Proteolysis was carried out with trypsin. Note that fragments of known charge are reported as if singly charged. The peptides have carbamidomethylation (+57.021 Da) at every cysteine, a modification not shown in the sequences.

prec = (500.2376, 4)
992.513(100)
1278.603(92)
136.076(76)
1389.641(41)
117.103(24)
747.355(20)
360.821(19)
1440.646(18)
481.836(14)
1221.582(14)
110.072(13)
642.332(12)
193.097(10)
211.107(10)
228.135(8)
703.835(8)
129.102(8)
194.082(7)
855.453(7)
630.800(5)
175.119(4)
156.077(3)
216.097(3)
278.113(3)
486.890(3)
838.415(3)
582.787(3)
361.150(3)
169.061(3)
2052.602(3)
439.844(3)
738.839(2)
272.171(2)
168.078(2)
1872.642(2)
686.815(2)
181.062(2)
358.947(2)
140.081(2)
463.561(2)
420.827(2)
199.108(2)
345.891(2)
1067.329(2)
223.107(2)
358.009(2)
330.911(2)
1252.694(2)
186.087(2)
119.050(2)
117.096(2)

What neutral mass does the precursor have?
It comes to 1996.921 Da, via (m/z − 1.00728) × 4.

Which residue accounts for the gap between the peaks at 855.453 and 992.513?
A residue mass of 137.059, that of histidine (H), matches the observed gap of 137.060.

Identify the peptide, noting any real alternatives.
VQGGYSQGGGDHGRPQQNR
Assignment confidence: 99%

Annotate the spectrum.
- y1 +R, 175.119
- y5, 642.332
- y7 +GR, 855.453
- y8 +H, 992.513
- y10^2+ +GD, 582.787
- y11 +G, 1221.582
- y12 +G, 1278.603
- y13^2+ +Q, 703.835
- y14^2+ +S, 747.355
- b2 +VQ, 228.135
- y12-H2O^2+, 630.800
- y13-NH3, 1389.641
- y14-NH3^2+, 738.839
- b2-NH3, 211.107
- int(QG), 186.087
- int(SQ), 216.097
- int(GGY), 278.113
- immonium H, 110.072
- immonium Y, 136.076

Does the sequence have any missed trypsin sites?
None present.

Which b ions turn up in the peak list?
b2.

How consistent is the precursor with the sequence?
The m/z calculates to 500.2376, so the error is 0.0 ppm.